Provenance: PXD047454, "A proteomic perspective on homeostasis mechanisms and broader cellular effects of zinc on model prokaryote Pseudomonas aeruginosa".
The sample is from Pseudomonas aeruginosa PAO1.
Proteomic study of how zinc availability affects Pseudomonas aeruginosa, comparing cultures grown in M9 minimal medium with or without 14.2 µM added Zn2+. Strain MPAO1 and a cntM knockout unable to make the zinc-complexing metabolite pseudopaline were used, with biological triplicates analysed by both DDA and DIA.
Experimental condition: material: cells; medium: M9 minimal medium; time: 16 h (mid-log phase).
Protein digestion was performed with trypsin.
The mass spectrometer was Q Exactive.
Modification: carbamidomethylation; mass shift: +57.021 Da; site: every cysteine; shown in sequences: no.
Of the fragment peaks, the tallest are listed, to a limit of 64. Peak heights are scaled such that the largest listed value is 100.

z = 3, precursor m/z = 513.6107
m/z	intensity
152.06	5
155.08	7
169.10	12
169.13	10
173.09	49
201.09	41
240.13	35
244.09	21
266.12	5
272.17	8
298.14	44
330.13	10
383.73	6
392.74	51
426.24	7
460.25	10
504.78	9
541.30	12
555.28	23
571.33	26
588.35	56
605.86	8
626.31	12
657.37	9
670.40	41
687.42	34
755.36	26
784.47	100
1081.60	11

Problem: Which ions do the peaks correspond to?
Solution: 588.35 y5, 687.42 y6 +V, 784.47 y7 +P, 392.74 y7 2+, 1081.60 y10 +PAE, 541.30 y10 2+, 201.09 b2 +AE, 330.13 b3 +E, 555.28 b5 +KP, 626.31 b6 +A, 755.36 b7 +E, 383.73 y7-H2O 2+, 173.09 a2, 169.10 PA internal, 298.14 PAE internal, 426.24 EKPA internal

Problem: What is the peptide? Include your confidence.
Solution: AEEKPAEPVSRPTK (confidence 99%)

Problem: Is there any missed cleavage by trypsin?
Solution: Missed cleavages: none.

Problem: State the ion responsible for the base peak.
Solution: m/z 784.47 is due to y7, that is, the last 7 residues (PVSRPTK), charge 1+.

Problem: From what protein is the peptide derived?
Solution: Probable septum site-determining protein MinC (minC, Q9HYZ7), residues 145 to 158.